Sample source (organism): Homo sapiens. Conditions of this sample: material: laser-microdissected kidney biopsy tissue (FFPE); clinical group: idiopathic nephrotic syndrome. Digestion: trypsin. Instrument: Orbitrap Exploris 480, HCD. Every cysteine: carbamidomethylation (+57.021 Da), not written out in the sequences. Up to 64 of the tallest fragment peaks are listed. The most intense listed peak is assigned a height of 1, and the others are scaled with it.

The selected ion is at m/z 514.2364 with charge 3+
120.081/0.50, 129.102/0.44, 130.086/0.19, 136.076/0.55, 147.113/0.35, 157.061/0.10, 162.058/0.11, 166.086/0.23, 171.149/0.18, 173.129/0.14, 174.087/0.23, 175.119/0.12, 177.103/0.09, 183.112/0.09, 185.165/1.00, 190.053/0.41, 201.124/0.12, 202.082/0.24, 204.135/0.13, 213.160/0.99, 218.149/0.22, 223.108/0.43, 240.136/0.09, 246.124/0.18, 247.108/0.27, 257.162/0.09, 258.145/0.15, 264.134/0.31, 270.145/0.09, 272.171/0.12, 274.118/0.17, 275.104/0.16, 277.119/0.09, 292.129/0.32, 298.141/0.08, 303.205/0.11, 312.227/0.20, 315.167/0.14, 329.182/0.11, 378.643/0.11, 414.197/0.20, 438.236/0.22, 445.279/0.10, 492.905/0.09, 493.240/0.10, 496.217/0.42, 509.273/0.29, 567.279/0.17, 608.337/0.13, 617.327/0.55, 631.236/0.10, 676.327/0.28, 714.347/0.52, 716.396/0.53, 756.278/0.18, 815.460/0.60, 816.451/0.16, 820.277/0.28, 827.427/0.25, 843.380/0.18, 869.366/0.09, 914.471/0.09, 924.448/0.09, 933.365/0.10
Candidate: [+42.0106]-M[+15.9949]DDREDLVYQAK, 99%
Precursor error: -0.1 ppm
Share of listed intensity explained: 26%
Bonds covered: 6 of 11
Protein match: 14-3-3 protein epsilon (YWHAE, P62258)
Protein positions: 1-12
Species: Homo sapiens
Neutral mass: 1539.687 Da
Residues the ladder does not order: D2-D6, Y9-Q10
Annotation:
mz,ion
129.102,y1-H2O
130.086,y1-NH3
136.076,imm. Y
147.113,y1
162.058,a1
190.053,b1
201.124,y2-NH3
218.149,y2
329.182,y3-NH3
492.905,prec-CH4SO+++
493.240,prec-CH4SO+++ M+1
509.273,y4
608.337,y5
676.327,y11++
756.278,b6-CH4SO
820.277,b6
869.366,b7-CH4SO
933.365,b7
Likely also present: VLVVGDAAVGK [z=2] - y2 204.135, b2 213.160, y3 303.205, b3 312.227, y5 445.279, y7 617.327, y8 716.396, y9 815.460